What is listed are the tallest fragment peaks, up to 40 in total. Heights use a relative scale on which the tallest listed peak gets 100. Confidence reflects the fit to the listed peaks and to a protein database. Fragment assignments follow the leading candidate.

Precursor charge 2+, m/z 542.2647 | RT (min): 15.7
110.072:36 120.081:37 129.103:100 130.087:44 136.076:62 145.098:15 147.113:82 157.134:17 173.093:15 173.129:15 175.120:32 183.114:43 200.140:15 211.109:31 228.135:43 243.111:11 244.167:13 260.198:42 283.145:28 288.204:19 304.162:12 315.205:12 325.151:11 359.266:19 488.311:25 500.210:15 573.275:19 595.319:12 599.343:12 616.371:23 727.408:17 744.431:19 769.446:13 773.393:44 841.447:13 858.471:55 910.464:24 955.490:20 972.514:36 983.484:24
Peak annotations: 136.076: imm. Y, 773.393: y7+, 120.081: imm. F, 110.072: imm. H, 175.120: y1+, 283.145: a2+, 573.275: y5+
Proposed peptides:
- FYSISSSHR (probable)
Mods: none; Formula: C48H70N14O15; Calculated monoisotopic mass: 1082.5145 Da; Precursor error: +0.3 ppm; Matched intensity: 23%; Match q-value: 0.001; Measured neutral mass: 1082.515 Da; Order not fixed by the main ion series: F1-Y2, S3-I4, S5-H8

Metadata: Peptides were produced with trypsin as the protease. MS2 fragmentation method: HCD.